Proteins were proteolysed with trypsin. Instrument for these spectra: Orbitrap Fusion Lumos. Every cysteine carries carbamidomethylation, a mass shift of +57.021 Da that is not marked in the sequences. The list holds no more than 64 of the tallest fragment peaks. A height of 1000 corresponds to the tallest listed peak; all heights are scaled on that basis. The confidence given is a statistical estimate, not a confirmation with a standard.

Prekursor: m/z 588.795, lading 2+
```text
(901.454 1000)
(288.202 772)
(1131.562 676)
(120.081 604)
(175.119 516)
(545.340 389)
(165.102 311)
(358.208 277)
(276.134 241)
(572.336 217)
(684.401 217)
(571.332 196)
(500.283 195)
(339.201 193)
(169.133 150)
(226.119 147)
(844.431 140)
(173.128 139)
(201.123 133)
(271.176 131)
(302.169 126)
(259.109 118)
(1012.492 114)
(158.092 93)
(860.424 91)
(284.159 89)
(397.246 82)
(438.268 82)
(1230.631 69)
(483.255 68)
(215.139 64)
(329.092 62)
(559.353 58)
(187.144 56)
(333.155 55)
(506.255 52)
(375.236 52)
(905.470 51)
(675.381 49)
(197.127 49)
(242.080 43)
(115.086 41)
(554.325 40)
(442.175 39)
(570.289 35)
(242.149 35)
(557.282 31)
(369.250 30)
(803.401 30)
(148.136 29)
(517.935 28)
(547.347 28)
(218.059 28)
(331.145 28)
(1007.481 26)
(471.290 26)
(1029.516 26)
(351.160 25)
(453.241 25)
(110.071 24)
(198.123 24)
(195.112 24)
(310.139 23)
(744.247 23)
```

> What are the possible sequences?
FQGCLAPDIR
Conf.: confident
Alternative assignments: -

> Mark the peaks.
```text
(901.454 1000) [y8]
(288.202 772) [y2]
(1131.562 676) [?]
(120.081 604) [imm(F)]
(175.119 516) [y1]
(545.340 389) [?]
(165.102 311) [?]
(358.208 277) [?]
(276.134 241) [b2]
(572.336 217) [?]
(684.401 217) [y6]
(571.332 196) [?]
(500.283 195) [y4]
(339.201 193) [?]
(169.133 150) [?]
(226.119 147) [?]
(844.431 140) [y7]
(173.128 139) [?]
(201.123 133) [?]
(271.176 131) [y2-NH3]
(302.169 126) [?]
(259.109 118) [b2-NH3]
(1012.492 114) [y9-NH3]
(158.092 93) [y1-NH3]
(860.424 91) [?]
(284.159 89) [?]
(397.246 82) [?]
(438.268 82) [?]
(1230.631 69) [?]
(483.255 68) [y4-NH3]
(215.139 64) [?]
(329.092 62) [?]
(559.353 58) [?]
(187.144 56) [?]
(333.155 55) [b3]
(506.255 52) [y9-H2O++]
(375.236 52) [?]
(905.470 51) [?]
(675.381 49) [?]
(197.127 49) [?]
(242.080 43) [?]
(115.086 41) [?]
(554.325 40) [?]
(442.175 39) [?]
(570.289 35) [?]
(242.149 35) [?]
(557.282 31) [?]
(369.250 30) [?]
(803.401 30) [?]
(148.136 29) [?]
(517.935 28) [?]
(547.347 28) [?]
(218.059 28) [int. GC]
(331.145 28) [int. GCL]
(1007.481 26) [?]
(471.290 26) [?]
(1029.516 26) [y9]
(351.160 25) [?]
(453.241 25) [?]
(110.071 24) [?]
(198.123 24) [?]
(195.112 24) [?]
(310.139 23) [?]
(744.247 23) [?]
```

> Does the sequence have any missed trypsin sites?
Missed cleavages: none.

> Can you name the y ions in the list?
y1, y2, y4, y6, y7, y8 and y9.

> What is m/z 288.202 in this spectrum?
For m/z 288.202, the assignment is y2: the last 2 residues (IR), charge 1+.

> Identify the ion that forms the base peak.
The peak at m/z 901.454 comes from y8, that is, the last 8 residues (GCLAPDIR), charge 1+.